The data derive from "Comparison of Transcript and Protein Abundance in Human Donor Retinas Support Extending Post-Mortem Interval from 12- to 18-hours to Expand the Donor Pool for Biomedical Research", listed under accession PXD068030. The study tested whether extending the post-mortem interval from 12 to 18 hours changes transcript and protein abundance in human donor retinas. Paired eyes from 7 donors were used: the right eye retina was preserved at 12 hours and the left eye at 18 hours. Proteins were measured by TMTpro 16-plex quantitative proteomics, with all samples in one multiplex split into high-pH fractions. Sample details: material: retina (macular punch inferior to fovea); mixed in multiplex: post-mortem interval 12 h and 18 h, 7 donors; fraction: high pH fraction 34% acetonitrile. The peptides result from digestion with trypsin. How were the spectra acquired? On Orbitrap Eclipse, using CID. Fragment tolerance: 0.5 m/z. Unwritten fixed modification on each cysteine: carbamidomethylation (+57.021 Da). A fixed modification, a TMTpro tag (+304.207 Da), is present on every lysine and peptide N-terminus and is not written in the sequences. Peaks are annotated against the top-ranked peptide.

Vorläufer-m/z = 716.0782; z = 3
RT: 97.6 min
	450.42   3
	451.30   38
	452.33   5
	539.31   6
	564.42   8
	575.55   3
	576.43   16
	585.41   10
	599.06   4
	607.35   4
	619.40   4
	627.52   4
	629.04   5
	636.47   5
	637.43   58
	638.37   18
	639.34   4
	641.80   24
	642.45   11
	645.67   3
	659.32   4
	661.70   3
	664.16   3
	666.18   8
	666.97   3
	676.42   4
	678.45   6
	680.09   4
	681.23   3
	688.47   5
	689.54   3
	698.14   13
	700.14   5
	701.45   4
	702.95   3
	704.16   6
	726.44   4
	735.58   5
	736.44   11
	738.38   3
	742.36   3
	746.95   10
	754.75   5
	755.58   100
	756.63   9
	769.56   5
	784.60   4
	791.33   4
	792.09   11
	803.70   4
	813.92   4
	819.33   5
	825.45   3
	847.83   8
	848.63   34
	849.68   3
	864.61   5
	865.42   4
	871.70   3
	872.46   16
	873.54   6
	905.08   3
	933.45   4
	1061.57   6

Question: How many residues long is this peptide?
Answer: Its length is 13 residues.

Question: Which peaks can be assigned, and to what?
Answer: y1 +K at 451.30, y2 +W at 637.43, y3 +V at 736.44, y4 +Q at 864.61, y10++ at 746.95, b2 +YA at 539.31, b5 +DFA at 872.46, b8++ +PSL at 585.41, b9++ +L at 641.80, b11++ +QV at 755.58, b12++ +W at 848.63, y2-H2O at 619.40, b8-H2O++ at 576.43, y1 M+1 at 452.33, y2 M+1 at 638.37, b5 M+1 at 873.54

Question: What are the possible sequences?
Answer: YADFAPSLLQVWK (high)

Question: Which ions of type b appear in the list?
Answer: b2, b5, b8, b9, b11 and b12.

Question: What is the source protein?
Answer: Regulator of nonsense transcripts 2 (UPF2, Q9HAU5), residues 233 to 245.

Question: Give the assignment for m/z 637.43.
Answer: Peak m/z 637.43 -> y2: the last 2 residues (WK), charge 1+.